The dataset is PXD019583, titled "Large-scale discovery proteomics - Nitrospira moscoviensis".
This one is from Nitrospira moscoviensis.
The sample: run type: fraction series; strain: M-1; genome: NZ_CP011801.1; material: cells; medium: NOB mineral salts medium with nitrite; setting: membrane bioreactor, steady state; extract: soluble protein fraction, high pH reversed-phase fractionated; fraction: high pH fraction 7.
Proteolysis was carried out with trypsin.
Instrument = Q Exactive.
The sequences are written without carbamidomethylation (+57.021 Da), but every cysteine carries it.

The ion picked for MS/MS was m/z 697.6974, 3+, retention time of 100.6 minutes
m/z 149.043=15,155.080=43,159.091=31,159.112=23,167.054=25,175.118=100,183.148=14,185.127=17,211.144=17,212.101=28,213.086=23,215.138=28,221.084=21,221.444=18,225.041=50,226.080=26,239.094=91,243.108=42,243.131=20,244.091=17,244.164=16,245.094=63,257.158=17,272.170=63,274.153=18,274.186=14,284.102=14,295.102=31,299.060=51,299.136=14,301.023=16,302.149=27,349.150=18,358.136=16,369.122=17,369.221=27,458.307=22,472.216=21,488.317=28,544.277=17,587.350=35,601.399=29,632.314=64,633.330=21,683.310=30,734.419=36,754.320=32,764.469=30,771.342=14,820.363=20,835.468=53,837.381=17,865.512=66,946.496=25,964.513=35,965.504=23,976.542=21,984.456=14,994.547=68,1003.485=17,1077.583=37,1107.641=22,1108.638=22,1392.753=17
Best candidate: NQAGTPNPGFLETYLTLVR
Probability: 99%
Alternative assignments: n/a
Modifications: none
Theoretical neutral mass: 2090.0797 Da
Explained intensity: 33%
Backbone bonds with an ion: 12 of 18
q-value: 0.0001
Order not fixed by the main ion series: N1-Q2, A3-T5, P6-N7, P8-G9, T16-L17
Peak annotations: y1 at 175.118, y8 at 994.547, y7 at 865.512, b2 at 243.108, y6 at 764.469, b7 at 683.310, y5 at 601.399, y4 at 488.317, internal-PGF at 302.149, b2-NH3 at 226.080, y9 M+1 at 1108.638, y9 at 1107.641, y8-H2O at 976.542, b5 at 472.216, b9-NH3 at 820.363, b9 at 837.381, internal-PGFLE at 544.277, y2-NH3 at 257.158, b10 at 984.456, y2 at 274.186
Probably mixed in: WNNDQLPM(+15.99)IETFEALVR, 3+, precursor 698.00. Ions: y4 at 458.307, y5 at 587.350, y6 at 734.419, b6 at 771.342, y7 at 835.468, y9 at 1077.583